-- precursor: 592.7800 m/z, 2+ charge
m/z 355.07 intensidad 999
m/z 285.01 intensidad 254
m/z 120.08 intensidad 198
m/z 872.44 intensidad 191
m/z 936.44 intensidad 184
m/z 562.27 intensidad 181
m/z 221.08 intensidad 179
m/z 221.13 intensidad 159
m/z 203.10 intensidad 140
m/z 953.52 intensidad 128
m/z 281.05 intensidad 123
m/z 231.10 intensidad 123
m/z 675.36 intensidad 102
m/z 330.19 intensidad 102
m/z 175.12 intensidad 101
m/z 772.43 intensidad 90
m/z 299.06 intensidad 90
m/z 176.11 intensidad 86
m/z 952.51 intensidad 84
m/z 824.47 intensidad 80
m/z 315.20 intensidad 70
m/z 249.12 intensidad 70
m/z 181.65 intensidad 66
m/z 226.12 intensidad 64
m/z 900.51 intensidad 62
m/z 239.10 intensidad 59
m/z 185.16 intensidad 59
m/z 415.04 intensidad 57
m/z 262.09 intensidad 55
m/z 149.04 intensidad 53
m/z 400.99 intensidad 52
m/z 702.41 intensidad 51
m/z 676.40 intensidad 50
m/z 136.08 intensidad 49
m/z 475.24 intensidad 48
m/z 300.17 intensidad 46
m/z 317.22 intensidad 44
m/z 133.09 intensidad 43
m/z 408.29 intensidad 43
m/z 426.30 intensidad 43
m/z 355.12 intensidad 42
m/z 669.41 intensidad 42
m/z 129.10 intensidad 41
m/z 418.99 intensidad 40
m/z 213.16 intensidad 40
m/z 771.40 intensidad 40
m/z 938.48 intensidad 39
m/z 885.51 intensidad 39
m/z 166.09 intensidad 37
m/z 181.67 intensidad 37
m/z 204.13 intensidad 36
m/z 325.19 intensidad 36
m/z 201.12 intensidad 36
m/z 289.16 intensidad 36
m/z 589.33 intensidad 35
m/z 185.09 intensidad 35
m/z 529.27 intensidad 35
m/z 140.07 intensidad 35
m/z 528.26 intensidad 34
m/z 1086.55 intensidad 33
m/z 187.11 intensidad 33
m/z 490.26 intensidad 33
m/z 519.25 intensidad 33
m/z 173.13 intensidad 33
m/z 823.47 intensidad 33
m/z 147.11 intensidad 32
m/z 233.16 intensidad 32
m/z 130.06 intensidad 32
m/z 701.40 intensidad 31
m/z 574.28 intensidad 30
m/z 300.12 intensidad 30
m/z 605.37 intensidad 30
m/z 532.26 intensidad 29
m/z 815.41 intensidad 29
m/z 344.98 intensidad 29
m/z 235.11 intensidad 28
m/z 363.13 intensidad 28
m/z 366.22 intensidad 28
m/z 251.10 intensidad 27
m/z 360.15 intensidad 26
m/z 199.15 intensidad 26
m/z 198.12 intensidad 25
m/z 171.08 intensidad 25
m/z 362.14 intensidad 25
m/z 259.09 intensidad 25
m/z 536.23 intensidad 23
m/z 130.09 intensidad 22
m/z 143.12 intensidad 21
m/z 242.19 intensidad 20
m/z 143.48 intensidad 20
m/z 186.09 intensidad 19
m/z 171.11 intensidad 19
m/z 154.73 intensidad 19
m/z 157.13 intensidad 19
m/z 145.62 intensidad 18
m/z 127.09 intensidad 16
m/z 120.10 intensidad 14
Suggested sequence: FTGGM(+15.99)ISWNR
Reliability: 99%
Other contenders: none
PTMs: oxidation on M5; Molecular formula: C52H77N15O15S; Mass error: +0.9 ppm; Explained intensity: 20%; Cleavages seen: 7 of 9; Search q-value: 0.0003; Measured neutral mass: 1183.545 Da; Order not fixed by the main ion series: G3-M5
Ions assigned:
120.08	imm(F)
175.12	y1
221.13	a2
249.12	b2
289.16	y2
475.24	y3
519.25	y9^2
562.27	y4
675.36	y5
872.44	y8-64
936.44	y8

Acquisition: The sample was obtained from Mycobacterium tuberculosis H37Rv. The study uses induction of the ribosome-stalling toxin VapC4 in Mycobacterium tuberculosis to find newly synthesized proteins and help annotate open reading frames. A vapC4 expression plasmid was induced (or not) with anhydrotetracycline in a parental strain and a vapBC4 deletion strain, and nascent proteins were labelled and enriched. Proteolysis: trypsin. The instrument in this experiment was Orbitrap Eclipse.